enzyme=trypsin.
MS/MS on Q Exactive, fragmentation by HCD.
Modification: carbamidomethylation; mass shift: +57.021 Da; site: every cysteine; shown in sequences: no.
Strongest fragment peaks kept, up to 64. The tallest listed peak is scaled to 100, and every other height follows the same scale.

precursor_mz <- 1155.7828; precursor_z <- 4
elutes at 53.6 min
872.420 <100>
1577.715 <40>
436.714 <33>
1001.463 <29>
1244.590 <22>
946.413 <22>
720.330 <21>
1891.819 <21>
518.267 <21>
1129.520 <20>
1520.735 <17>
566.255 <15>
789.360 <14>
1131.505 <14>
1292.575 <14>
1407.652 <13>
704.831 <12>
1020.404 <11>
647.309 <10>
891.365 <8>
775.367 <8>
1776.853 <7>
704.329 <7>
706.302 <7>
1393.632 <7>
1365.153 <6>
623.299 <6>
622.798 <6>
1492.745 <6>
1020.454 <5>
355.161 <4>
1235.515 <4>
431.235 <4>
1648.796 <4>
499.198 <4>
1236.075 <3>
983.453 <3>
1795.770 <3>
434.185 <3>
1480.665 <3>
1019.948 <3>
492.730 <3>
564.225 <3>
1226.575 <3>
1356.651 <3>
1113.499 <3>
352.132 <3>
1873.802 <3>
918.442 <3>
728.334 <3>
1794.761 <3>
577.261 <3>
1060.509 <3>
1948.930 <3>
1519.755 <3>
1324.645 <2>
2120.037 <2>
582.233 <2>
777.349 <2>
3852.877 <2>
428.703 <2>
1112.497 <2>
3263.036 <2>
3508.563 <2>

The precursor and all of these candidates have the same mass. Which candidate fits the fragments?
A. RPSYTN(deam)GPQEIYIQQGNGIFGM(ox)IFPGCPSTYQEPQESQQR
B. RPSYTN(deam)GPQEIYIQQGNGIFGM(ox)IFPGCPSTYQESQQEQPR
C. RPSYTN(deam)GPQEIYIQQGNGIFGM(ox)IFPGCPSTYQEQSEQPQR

Answer: A, RPSYTN(deam)GPQEIYIQQGNGIFGM(ox)IFPGCPSTYQEPQESQQR. Matched b and y ions by option: 29 for A, 25 for B and 25 for C.

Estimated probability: 90%
Runners-up: R(cit)PSYTNGPQEIYIQQGNGIFGM(ox)IFPGCPSTYQEPQESQQR [5%]
Matched peaks under the best match: 431.235 y3, 518.267 y4, 647.309 y5, 775.367 y6, 872.420 y7, 436.714 y7++, 1001.463 y8, 1129.520 y9, 1292.575 y10, 1393.632 y11, 1480.665 y12, 1577.715 y13, 789.360 y13++, 1794.761 y15, 1891.819 y16, 946.413 y16++, 1019.948 y17++, 720.330 b6, 777.349 b7, 1131.505 b10, 566.255 b10++, 1244.590 b11, 622.798 b11++, 1407.652 b12, 704.329 b12++, 1520.735 b13, 1648.796 b14, 1776.853 b15, 1365.153 b24++, 983.453 y8-H2O, 1112.497 y9-NH3, 1873.802 y16-H2O, 428.703 b8-H2O++, 492.730 b9-H2O++, 1113.499 b10-H2O, 1226.575 b11-H2O, 1356.651 b24-NH3++, 1492.745 a13, 352.132 int. FGM(ox), 355.161 int. PQE, 499.198 int. PGCPS, 564.225 int. PSYTN(deam), 577.261 int. PSTYQ, 706.302 int. PSTYQE, 623.299 b11++ iso1, 704.831 b12++ iso1, 1020.454 y17++ iso1, 1795.770 y15 iso1